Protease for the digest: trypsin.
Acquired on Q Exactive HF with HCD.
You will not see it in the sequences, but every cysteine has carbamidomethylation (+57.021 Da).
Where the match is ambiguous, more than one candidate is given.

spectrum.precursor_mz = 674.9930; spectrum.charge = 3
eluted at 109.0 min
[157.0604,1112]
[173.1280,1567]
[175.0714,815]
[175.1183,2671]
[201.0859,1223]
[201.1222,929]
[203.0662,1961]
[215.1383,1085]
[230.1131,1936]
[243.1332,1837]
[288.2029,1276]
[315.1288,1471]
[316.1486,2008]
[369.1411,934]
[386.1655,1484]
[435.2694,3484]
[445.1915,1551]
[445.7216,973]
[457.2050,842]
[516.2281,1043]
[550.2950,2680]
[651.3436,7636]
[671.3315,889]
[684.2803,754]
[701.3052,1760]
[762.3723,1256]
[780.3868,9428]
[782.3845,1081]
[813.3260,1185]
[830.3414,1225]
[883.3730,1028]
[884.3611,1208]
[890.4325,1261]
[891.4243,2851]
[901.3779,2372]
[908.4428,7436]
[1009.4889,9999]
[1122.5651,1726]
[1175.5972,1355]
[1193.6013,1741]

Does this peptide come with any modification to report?
None.

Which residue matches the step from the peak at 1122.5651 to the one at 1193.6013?
A difference of 71.0362 is observed; it matches alanine (A), residue mass 71.0371.

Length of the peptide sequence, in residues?
The peptide is 18 residues long.

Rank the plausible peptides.
SDLEANAEALTQETDFLR (99%)

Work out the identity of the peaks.
a2 = 175.0714; y1 = 175.1183; internal EA = 201.0859; b2 = 203.0662; internal LT = 215.1383; internal TQ = 230.1131; internal LE = 243.1332; y2 = 288.2029; internal EAN = 315.1288; b3 = 316.1486; internal EANA = 386.1655; y3 = 435.2694; b4 = 445.1915; y7-H2O²⁺ = 445.7216; b5 = 516.2281; y4 = 550.2950; y5 = 651.3436; b7-NH3 = 684.2803; b7 = 701.3052; y6-H2O = 762.3723; y6 = 780.3868; b8-NH3 = 813.3260; b8 = 830.3414; b9-H2O = 883.3730; b9-NH3 = 884.3611; y7-H2O = 890.4325; y7-NH3 = 891.4243; b9 = 901.3779; y7 = 908.4428; y8 = 1009.4889; y9 = 1122.5651; y10-H2O = 1175.5972; y10 = 1193.6013

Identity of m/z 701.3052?
m/z 701.3052 is b7: the first 7 residues (SDLEANA), charge 1+.

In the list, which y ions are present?
y1, y2, y3, y4, y5, y6, y7, y8, y9 and y10.